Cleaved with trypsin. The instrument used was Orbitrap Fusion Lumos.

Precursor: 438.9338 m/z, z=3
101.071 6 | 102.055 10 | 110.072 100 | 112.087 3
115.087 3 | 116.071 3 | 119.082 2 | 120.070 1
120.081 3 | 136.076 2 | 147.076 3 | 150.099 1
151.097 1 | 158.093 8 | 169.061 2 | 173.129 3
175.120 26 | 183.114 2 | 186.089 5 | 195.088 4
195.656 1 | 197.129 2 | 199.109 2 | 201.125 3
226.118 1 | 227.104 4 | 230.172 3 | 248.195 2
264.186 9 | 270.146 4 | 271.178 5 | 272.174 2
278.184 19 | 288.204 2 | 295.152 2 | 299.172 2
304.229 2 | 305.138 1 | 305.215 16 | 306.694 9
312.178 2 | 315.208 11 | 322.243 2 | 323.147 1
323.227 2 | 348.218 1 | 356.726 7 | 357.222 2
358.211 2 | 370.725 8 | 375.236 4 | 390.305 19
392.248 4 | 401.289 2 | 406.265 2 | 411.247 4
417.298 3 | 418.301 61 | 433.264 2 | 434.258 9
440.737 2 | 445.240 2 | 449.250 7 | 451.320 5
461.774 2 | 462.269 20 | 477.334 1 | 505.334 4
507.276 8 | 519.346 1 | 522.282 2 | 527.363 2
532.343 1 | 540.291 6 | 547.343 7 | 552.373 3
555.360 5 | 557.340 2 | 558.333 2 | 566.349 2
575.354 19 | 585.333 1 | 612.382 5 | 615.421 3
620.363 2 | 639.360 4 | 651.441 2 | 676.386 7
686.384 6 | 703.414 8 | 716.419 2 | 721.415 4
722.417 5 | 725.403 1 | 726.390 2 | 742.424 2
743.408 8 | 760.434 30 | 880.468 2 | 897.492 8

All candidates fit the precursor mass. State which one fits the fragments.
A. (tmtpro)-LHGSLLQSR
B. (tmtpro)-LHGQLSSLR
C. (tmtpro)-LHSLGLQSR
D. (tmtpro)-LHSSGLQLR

The peptide is (tmtpro)-LHGQLSSLR (B). Per candidate, the matched b and y ions number 10 for A, 15 for B, 7 for C and 8 for D.

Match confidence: 99%
Peak assignments:
ion	m/z
imm Q	101.071
imm H	110.072
imm R-NH3	112.087
y1-NH3+	158.093
internal-LS-CO	173.129
y1+	175.120
internal-LS-H2O	183.114
internal-GQ	186.089
internal-HG	195.088
internal-LS	201.125
y2-NH3+	271.178
b2++	278.184
y2+	288.204
internal-GQL	299.172
intact tag	305.215
b3++	306.694
internal-HGQ	323.147
y3-H2O+	357.222
y3-NH3+	358.211
b4++	370.725
y3+	375.236
a1+	390.305
b1+	418.301
y8-NH3++	440.737
y4-NH3+	445.240
y8++	449.250
b6-H2O++	461.774
y4+	462.269
a2+	527.363
b2+	555.360
y5-H2O+	557.340
y5+	575.354
b3+	612.382
y6-NH3+	686.384
y6+	703.414
y7-H2O+	742.424
y7-NH3+	743.408
y7+	760.434
y8-NH3+	880.468
y8+	897.492